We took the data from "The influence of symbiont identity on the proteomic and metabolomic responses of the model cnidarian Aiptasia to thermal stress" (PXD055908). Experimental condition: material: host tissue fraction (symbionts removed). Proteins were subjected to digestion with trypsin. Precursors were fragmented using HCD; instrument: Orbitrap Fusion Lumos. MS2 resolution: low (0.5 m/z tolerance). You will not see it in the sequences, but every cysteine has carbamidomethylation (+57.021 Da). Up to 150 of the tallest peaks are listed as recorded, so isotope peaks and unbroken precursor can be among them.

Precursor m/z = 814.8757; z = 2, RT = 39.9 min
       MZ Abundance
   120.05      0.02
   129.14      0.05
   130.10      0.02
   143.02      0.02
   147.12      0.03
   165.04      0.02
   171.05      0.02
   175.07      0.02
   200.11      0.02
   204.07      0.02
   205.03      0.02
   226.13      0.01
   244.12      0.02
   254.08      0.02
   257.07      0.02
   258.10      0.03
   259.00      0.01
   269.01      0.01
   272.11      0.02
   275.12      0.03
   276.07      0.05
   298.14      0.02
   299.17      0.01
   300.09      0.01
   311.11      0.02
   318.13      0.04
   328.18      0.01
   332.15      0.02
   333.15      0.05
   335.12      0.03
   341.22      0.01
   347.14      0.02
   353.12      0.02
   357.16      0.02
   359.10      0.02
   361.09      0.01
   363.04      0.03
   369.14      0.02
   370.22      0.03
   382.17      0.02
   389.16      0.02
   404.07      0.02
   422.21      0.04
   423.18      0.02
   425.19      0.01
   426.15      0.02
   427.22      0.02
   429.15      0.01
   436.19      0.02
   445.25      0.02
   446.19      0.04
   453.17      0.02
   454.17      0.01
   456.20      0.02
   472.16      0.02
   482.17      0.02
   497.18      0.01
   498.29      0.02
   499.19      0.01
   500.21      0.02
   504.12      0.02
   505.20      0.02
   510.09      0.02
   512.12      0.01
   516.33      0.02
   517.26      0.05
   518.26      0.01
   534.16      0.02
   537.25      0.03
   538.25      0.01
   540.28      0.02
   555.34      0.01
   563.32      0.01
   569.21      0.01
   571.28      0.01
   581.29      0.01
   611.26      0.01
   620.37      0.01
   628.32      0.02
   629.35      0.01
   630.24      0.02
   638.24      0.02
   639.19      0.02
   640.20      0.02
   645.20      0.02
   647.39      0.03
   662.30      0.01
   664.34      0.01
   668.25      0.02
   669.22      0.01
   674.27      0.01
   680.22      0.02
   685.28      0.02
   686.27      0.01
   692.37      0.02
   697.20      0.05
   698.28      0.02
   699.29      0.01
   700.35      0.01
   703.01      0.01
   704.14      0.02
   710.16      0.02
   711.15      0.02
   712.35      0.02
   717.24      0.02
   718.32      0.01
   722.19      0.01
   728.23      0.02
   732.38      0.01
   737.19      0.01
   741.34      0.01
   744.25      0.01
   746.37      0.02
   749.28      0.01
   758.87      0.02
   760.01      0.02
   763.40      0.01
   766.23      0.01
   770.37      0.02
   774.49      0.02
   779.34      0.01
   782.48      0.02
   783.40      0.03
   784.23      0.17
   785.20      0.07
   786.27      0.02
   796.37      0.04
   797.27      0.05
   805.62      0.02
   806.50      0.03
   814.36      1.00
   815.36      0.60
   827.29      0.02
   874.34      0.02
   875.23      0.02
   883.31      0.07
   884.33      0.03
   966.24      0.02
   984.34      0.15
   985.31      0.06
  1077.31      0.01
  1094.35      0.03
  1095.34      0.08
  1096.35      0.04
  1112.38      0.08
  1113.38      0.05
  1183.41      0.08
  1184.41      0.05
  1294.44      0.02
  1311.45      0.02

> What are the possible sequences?
LGM(ox)QAQTVSCDFQK
ID confidence: 99%
Lower-ranked matches: none

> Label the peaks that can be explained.
y6 (784.23); y8 (984.34); y10 (1183.41); y9 (1112.38); y7 (883.31); y6 13C (785.20); y8 13C (985.31); y10 13C (1184.41); b5 (517.26); y5 (697.20); y9 13C (1113.38); b4 (446.19); b3 (318.13); y3 (422.21); y4 (537.25); y1 (147.12); y7 13C (884.33); y2 (275.12); b2 (171.05); b5-17 (500.21); b6 (645.20); y2-18 (257.07); y5 13C (698.28); imm F (120.05); y11 (1311.45); b7-18 (728.23); b7 (746.37); a2 (143.02); b6-17 (628.32); b8-18 (827.29); y4 13C (538.25); b4-17 (429.15); b5 13C (518.26)

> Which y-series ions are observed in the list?
y1, y2, y3, y4, y5, y6, y7, y8, y9, y10 and y11.

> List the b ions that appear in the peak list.
b2, b3, b4, b5, b6 and b7.

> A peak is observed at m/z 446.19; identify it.
m/z 446.19 is due to b4, that is, the first 4 residues (LGMQ), charge 1+.

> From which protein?
Proteasome subunit beta (A0A913XKY2), residues 28 to 41.